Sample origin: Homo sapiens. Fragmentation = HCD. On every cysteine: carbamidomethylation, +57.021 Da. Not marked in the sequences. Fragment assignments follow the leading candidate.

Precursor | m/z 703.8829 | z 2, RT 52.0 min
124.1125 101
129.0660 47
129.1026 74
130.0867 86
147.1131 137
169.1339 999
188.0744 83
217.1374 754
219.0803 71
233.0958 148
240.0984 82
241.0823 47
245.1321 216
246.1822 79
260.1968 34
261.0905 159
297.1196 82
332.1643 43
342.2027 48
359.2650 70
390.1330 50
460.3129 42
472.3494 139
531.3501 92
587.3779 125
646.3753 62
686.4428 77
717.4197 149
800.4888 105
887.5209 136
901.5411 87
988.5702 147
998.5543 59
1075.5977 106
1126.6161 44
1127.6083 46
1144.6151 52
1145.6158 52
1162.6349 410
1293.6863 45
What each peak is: 147.1131 y1, 246.1822 y2, 359.2650 y3, 472.3494 y4, 587.3779 y5, 686.4428 y6, 800.4888 y7, 901.5411 y8, 988.5702 y9, 1075.5977 y10, 1162.6349 y11, 1293.6863 y12, 245.1321 b2, 332.1643 b3, 129.1026 y1-H2O, 130.0867 y1-NH3, 1144.6151 y11-H2O, 1145.6158 y11-NH3, 217.1374 a2, 219.0803 int MS, 342.2027 int DLL
Best match: IMSSSTNVDLLVK
Confidence: almost certain
PTMs: none; Theoretical neutral mass: 1405.7487 Da; Precursor error: +1.8 ppm; Intensity explained: 54%; Bonds covered: 12 of 12; Source protein: Protein SAAL1 (SAAL1, Q96ER3); Position in protein: 190-202; Organism: Homo sapiens; Neutral mass: 1405.751 Da; Stretches of unproven order: none